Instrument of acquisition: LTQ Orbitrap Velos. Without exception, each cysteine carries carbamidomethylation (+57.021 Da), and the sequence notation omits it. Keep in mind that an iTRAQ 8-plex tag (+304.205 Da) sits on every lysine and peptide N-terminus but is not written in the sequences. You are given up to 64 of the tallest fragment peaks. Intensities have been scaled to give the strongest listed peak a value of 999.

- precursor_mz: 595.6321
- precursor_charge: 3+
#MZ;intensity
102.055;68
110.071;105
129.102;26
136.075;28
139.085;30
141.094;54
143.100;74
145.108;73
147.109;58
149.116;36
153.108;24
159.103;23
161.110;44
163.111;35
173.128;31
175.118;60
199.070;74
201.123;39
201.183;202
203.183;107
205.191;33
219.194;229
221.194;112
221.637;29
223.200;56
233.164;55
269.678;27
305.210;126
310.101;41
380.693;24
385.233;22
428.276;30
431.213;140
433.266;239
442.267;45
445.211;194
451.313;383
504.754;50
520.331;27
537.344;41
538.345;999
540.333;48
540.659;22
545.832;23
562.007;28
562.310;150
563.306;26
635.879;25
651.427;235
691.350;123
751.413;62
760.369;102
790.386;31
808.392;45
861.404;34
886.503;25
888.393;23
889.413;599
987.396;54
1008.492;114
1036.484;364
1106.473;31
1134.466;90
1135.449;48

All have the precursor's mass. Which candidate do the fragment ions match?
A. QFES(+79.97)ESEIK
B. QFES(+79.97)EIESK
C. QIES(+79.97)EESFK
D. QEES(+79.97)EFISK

D = QEES(+79.97)EFISK.

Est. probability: 0.99
Matched peaks: 451.313 = y1+ +K, 538.345 = y2+ +S, 269.678 = y2++, 651.427 = y3+ +I, 433.266 = b1+ +Q, 562.310 = b2+ +E, 691.350 = b3+ +E, 987.396 = b5+ +S(+79.97)E, 1134.466 = b6+ +F, 520.331 = y2-H2O+, 563.306 = y7-H3PO4++, 760.369 = b4-H3PO4+, 889.413 = b5-H3PO4+, 1036.484 = b6-H3PO4+, 1106.473 = a6+, 173.128 = int. IS-CO, 201.123 = int. IS, 102.055 = Imm-E, 305.210 = intact tag